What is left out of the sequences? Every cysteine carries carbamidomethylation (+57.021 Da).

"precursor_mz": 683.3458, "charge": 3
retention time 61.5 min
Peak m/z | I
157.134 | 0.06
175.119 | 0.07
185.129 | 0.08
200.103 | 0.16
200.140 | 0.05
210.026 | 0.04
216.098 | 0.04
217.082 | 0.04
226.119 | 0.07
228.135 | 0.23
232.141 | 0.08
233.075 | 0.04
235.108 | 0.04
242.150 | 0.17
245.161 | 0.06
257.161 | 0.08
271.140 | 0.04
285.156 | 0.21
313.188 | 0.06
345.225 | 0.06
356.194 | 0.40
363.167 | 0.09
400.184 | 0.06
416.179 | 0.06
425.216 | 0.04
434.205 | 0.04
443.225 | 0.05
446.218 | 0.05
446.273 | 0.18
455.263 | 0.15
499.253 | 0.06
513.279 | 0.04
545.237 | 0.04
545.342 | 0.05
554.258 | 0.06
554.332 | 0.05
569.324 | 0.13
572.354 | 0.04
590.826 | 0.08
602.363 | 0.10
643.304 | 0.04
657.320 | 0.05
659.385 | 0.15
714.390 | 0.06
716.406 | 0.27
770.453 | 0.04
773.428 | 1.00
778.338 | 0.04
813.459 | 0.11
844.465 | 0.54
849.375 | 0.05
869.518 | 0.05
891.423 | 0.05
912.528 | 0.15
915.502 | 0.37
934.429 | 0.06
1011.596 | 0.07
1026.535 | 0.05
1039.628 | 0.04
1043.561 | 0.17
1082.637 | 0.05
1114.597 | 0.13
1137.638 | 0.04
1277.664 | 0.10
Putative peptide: (carb)-ALQSEAQYAQAAGGGGVTLGR (0.85)
Monoisotopic mass: 2047.0083 Da
Precursor mass error: +3.6 ppm
Backbone bonds with an ion: 18 of 20
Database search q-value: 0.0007
Protein's organism: Candidatus Nitrospira
Precursor neutral mass: 2047.016 Da
Order not shown by the fragments: A1-L2, E5-A6
Ion assignments: 175.119 (y(1)+) | 232.141 (y(2)+) | 345.225 (y(3)+) | 446.273 (y(4)+) | 545.342 (y(5)+) | 602.363 (y(6)+) | 659.385 (y(7)+) | 716.406 (y(8)+) | 773.428 (y(9)+) | 844.465 (y(10)+) | 915.502 (y(11)+) | 1043.561 (y(12)+) | 1114.597 (y(13)+) | 1277.664 (y(14)+) | 228.135 (b(2)+) | 356.194 (b(3)+) | 443.225 (b(4)+) | 643.304 (b(6)+) | 934.429 (b(8)+) | 1026.535 (y(12)-NH3+) | 513.279 (y(12)-H2O++) | 425.216 (b(4)-H2O+) | 554.258 (b(5)-H2O+) | 200.140 (a(2)+) | 200.103 (int(AQ)) | 216.098 (int(QS)) | 217.082 (int(SE)) | 235.108 (int(YA)) | 242.150 (int(LQ)) | 271.140 (int(AQA)) | 363.167 (int(AQY)) | 416.179 (int(QSEA)) | 434.205 (int(AQYA))

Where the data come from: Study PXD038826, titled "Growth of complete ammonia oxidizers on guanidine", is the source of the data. Organism: Candidatus Nitrospira inopinata. The proteins underwent trypsin digestion. Data were collected with HCD fragmentation on Q Exactive HF.